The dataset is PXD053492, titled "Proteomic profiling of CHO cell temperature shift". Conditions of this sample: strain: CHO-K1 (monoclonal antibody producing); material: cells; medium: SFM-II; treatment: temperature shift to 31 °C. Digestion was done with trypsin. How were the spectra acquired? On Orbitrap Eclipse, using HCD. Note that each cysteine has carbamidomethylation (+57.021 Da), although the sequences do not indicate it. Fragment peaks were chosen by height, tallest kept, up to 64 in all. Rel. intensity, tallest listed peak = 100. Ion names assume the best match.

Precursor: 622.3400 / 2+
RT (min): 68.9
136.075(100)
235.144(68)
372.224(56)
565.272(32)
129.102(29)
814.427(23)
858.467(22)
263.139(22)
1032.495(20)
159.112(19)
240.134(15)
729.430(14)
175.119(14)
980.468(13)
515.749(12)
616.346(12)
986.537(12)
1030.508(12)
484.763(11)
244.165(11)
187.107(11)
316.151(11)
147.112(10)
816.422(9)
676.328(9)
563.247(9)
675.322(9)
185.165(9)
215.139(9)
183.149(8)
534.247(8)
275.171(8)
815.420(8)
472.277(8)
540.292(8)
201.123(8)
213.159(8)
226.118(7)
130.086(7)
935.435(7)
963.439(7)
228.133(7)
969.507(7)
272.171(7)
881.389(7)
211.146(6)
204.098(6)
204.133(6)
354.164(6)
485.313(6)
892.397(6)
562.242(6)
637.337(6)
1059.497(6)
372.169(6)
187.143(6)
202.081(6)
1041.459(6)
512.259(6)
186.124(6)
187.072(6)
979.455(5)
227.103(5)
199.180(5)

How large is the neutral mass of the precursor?
It comes to 1242.665 Da, via (m/z − 1.00728) × 2.

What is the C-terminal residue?
Lysine, written K.

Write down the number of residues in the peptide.
A total of 12 residues.

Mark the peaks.
147.11  y1
204.13  y2
275.17  y3
372.22  y4
485.31  y5
616.35  y6
729.43  y7
858.47  y8
986.54  y9
969.51  b9
129.10  y1-H2O
130.09  y1-NH3
186.12  y2-H2O
187.11  y2-NH3
484.76  y9-H2O²⁺
240.13  b3-H2O
226.12  internal-PAG

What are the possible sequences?
GTVQEIMIPAGK
P(correct): 99%

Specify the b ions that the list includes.
b9.

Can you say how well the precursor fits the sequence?
The error is +1.0 ppm, given a calculated m/z of 622.3394.